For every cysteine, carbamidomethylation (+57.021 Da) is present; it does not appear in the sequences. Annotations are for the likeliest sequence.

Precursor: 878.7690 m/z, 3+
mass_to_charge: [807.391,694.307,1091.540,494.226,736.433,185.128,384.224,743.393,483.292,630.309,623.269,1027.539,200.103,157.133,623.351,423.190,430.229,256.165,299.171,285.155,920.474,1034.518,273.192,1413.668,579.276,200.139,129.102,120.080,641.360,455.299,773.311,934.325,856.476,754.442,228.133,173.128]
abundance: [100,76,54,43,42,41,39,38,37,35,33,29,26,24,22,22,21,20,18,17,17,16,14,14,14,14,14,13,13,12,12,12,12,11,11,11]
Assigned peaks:
- y1-H2O, 129.102
- a2, 157.133
- b2, 185.128
- int AQ, 200.103
- int QV-CO, 200.139
- int QV, 228.133
- b3, 256.165
- int QVG, 285.155
- int AQV, 299.171
- b4, 384.224
- y3, 423.190
- y4-CH4SO, 430.229
- a5, 455.299
- b5, 483.292
- y4, 494.226
- y5, 623.269
- b7-H2O, 623.351
- y6-CH4SO, 630.309
- b7, 641.360
- y6, 694.307
- b8-H2O, 736.433
- y7-CH4SO, 743.393
- b8, 754.442
- y7, 807.391
- y8-CH4SO, 856.476
- y8, 920.474
- y10-CH4SO, 1027.539
- y9, 1034.518
- y10, 1091.540
Candidates, best first:
1. AIAQVGTISANSDDSIGNIIAEAM[Oxidation]EK (almost certain)
Calculated mass: 2633.2854 Da | Precursor error: -0.1 ppm | Cleavages seen: 14 of 25 | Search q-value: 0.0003 | Observed mass: 2633.285 Da

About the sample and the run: The protein sample was treated with trypsin for digestion. MS/MS acquired on Orbitrap Astral.